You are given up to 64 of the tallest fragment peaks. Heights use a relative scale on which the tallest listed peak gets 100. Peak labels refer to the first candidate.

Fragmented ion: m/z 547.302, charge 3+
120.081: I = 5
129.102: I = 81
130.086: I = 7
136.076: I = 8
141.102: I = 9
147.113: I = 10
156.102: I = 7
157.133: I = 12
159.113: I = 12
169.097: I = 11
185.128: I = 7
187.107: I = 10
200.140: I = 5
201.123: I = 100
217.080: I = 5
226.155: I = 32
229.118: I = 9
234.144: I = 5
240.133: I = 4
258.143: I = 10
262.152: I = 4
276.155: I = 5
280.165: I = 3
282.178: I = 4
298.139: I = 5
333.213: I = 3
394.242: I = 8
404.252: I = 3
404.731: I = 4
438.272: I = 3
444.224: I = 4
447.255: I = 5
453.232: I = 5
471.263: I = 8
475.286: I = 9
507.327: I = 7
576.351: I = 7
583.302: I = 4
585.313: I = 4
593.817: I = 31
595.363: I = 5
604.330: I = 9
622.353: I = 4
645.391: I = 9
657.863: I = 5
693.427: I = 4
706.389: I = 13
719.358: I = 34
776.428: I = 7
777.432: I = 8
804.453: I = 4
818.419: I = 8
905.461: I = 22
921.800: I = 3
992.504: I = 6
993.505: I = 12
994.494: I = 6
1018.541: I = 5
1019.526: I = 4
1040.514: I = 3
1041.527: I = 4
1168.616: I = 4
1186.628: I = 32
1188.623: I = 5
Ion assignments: 147.11 y1 | 276.16 y2 | 404.25 y3 | 475.29 y4 | 604.33 y5 | 719.36 y6 | 818.42 y7 | 905.46 y8 | 453.23 y8(2+) | 1018.54 y9 | 1186.63 y11 | 593.82 y11(2+) | 657.86 y12(2+) | 706.39 y13(2+) | 471.26 y13(3+) | 229.12 b2 | 622.35 b6 | 583.30 b11(2+) | 129.10 y1-18 | 130.09 y1-17 | 258.14 y2-18 | 444.22 y8-18(2+) | 1168.62 y11-18 | 585.31 y11-17(2+) | 804.45 b8-18 | 1019.53 b10-17 | 201.12 a2 | 141.10 internal PA-28 | 157.13 internal AL-28 | 159.11 internal SV-28 | 169.10 internal PA | 185.13 internal AL | 187.11 internal SV | 200.14 internal AK | 226.16 internal PK | 282.18 internal PAL | 394.24 internal PKPA | 507.33 internal PKPAL
Best match: DIPKPALSVDEAKEK
ID confidence: 99%
PTMs: none
Bonds covered: 12 of 14
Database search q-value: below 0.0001
Source protein: Spore membrane component (BATR1942_09340, A0ABM5LYI6)
Organism: Bacillus atrophaeus
Order not shown by the fragments: D1-I2, P5-A6

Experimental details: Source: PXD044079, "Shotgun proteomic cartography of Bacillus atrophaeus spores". The sample originates from Bacillus atrophaeus ATCC 9372. Sample conditions: strain: ATCC 9372; material: spores; extract: SDS-PAGE single band, trypsin digest. The peptides come from proteins digested with trypsin. Recorded on Q Exactive HF.